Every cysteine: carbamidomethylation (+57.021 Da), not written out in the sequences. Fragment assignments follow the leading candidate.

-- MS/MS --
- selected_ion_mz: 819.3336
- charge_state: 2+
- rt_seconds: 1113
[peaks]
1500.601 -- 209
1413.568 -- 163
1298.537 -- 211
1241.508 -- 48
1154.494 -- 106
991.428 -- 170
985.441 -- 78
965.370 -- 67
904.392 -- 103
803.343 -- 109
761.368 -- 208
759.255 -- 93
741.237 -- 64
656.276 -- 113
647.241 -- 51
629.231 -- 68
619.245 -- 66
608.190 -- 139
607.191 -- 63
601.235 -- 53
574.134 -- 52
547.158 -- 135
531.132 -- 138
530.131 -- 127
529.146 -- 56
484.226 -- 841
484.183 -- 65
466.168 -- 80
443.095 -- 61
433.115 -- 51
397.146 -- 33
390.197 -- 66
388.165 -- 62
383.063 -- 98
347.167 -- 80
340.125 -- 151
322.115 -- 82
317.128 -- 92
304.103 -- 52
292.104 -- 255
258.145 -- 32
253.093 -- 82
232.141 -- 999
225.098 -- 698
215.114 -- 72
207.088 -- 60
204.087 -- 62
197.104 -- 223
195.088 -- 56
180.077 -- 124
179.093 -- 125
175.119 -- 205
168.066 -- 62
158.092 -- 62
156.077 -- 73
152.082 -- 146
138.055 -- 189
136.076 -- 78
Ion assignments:
imm. Y: 136.08
y1-17: 158.09
y1: 175.12
a2: 197.10
b2-18: 207.09
y2-17: 215.11
b2: 225.10
y2: 232.14
internal DH: 253.09
b3-18: 322.12
b3: 340.13
y3: 347.17
b4: 397.15
b5-18: 466.17
b5: 484.18
y4: 484.23
a6: 619.25
b6-18: 629.23
b6: 647.24
y6: 656.28
y7: 803.34
y8: 904.39
y9: 991.43
y10: 1154.49
y11: 1241.51
y12: 1298.54
y13: 1413.57
y14: 1500.60
Best hit: HSDGSYSTFGDHDGR
Confidence in the match: 99%
Competing matches: nothing close
Mods: none
Mass error: +1.5 ppm
Share of listed intensity explained: 64%
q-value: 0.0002
Order not fixed by the main ion series: G10-D11

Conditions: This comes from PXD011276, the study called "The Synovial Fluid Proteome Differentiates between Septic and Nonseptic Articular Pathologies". Sample species: Equus caballus. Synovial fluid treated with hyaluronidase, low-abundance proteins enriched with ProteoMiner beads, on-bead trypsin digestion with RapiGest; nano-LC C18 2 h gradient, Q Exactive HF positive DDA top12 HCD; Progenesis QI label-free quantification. The sample: material: synovial fluid; health: osteoarthritis; extract: ProteoMiner low-abundance protein enrichment, on-bead tryptic digest. The digesting enzyme was trypsin.